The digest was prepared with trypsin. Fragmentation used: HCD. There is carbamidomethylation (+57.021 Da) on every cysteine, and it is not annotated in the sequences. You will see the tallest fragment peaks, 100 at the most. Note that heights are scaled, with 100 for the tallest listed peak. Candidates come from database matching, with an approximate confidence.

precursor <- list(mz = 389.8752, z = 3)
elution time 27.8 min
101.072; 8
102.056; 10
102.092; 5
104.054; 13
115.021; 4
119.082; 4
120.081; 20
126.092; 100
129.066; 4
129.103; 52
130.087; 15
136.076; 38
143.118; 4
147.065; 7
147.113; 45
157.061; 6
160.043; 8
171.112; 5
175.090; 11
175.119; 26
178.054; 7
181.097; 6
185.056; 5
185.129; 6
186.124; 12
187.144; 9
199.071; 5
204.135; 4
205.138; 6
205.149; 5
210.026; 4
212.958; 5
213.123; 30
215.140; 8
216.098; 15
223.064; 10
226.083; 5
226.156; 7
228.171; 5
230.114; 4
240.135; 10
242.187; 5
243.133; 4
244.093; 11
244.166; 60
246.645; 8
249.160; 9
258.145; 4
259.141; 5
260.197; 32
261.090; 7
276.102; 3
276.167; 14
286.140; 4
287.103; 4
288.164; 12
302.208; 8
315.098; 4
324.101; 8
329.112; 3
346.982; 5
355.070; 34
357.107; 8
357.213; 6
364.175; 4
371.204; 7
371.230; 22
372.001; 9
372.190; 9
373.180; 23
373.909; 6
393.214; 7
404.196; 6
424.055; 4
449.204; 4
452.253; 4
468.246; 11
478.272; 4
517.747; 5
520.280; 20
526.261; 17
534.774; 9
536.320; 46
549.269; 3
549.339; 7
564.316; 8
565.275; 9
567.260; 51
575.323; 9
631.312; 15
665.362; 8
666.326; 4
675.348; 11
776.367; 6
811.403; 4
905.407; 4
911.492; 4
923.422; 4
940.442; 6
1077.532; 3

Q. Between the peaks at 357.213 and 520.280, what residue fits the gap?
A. The interval measures 163.067 and matches tyrosine (Y), residue mass 163.063.

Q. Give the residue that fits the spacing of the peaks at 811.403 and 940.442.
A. The spacing comes out at 129.039. That corresponds to glutamate (E), residue mass 129.043.

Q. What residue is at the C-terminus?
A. The residue is lysine (K).

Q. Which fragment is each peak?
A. 147.113: y1 +K; 260.197: y2 +L; 811.403: y6; 940.442: y7 +E; 534.774: y8++ +K; 228.171: b2 +VK; 357.213: b3 +E; 520.280: b4 +Y; 129.103: y1-H2O; 130.087: y1-NH3; 242.187: y2-H2O; 371.230: y3-H2O; 923.422: y7-NH3; 526.261: y8-NH3++; 631.312: b5-NH3; 549.269: internal KEYQ; 101.072: imm(Q); 102.056: imm(E); 104.054: imm(M); 136.076: imm(Y)

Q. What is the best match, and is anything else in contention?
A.
1) VKEYQMELK (confidence 99%)

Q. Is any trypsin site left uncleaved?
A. 1; cleavage was missed after K2.